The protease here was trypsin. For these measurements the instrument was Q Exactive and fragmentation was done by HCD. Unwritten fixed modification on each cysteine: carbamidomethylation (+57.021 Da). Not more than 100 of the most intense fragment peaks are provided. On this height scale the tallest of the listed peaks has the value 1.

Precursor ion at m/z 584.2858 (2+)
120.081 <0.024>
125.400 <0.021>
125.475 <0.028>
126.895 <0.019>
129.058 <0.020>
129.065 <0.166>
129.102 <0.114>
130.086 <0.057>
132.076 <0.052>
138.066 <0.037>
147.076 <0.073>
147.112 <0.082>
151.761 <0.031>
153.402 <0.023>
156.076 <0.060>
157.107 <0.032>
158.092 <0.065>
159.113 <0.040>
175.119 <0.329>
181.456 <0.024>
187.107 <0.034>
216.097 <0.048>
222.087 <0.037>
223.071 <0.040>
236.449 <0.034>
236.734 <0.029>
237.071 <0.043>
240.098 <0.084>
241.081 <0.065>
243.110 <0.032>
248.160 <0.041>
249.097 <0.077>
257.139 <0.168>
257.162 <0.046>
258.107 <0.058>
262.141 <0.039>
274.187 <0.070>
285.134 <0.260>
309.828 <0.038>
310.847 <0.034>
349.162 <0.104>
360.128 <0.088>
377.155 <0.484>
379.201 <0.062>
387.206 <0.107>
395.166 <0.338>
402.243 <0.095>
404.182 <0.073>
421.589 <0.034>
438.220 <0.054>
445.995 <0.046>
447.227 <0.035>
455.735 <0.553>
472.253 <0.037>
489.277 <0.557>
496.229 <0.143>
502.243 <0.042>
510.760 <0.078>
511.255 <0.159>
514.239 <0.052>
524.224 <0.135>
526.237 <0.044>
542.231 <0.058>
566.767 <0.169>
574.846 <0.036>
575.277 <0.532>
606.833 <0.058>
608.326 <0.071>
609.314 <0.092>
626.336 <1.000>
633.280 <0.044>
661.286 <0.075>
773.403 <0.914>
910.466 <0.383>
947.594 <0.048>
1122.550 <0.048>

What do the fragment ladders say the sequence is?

Neutral mass 1166.557 Da (precursor m/z 584.2858, 2+).

Take water plus a proton (19.018) as the start and read the y series from the C-terminus:
y1 175.119: +156.101 = R
y2 274.187: +99.068 = V
y3 402.243: +128.056 = Q
y4 489.277: +87.034 = S
y5 626.336: +137.059 = H
y6 773.403: +147.067 = F
y7 910.466: +137.063 = H
Whole peptide (MH+) minus the last y ion: 257.10 = tentatively A + W, or C(+57.02) + P, or E + Q, order unknown

With a proton (1.007) as the starting point, the b ladder from the N-terminus reads:
b2 258.107: +257.100 = tentatively A + W, or C(+57.02) + P, or E + Q, order unknown
b3 395.166: +137.059 = H
b4 542.231: +147.065 = F

These steps get as far as <257.100>HFHSQVR, leaving the gaps open.

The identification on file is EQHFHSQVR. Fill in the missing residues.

Gap 257.100 -> EQ (257.101)
The whole peptide comes to 1166.558 Da, against 1166.557 measured.

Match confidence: near certain
Annotation: immonium F at 120.081, y1-18 at 157.107, y1-17 at 158.092, y1 at 175.119, internal SQ at 216.097, b2-18 at 240.098, b2-17 at 241.081, internal HF-28 at 257.139, y2-17 at 257.162, b2 at 258.107, y2 at 274.187, internal HF at 285.134, b3-18 at 377.155, y6^2 at 387.206, b3 at 395.166, y3 at 402.243, y7^2 at 455.735, y4-17 at 472.253, y4 at 489.277, y8-18^2 at 510.760, y8-17^2 at 511.255, a4 at 514.239, b4-18 at 524.224, b4 at 542.231, parent-18^2 at 575.277, y5-18 at 608.326, y5-17 at 609.314, y5 at 626.336, b5-18 at 661.286, y6 at 773.403, y7 at 910.466